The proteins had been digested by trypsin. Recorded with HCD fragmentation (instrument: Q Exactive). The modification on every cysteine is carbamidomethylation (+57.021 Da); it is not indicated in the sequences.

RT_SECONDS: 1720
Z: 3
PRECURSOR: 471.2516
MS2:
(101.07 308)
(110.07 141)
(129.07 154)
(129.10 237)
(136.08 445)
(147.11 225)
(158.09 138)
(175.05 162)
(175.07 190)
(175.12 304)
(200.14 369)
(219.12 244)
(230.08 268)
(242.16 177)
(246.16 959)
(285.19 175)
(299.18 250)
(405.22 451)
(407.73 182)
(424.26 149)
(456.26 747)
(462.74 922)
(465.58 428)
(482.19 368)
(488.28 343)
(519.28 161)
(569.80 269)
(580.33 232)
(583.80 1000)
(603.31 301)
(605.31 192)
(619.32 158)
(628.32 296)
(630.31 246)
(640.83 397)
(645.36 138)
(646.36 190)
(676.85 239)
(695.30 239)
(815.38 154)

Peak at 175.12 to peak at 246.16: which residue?
Taking the difference yields 71.04, in agreement with alanine (A), residue mass 71.04.

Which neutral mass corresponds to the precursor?
By the relation M = (m/z − 1.00728) × 3, M is 1410.733 Da.

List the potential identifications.
RAVRNPDDLEAR - 99%

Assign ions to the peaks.
* 583.80 = b10++
* 246.16 = y2
* 462.74 = b8++
* 405.22 = b7++
* 465.58 = prec-NH3+++
* 488.28 = y4
* 175.12 = y1
* 603.31 = y5
* 628.32 = y11++
* 299.18 = b5++
* 580.33 = b5-NH3
* 242.16 = b4++
* 519.28 = b9++
* 619.32 = b11++
* 158.09 = y1-NH3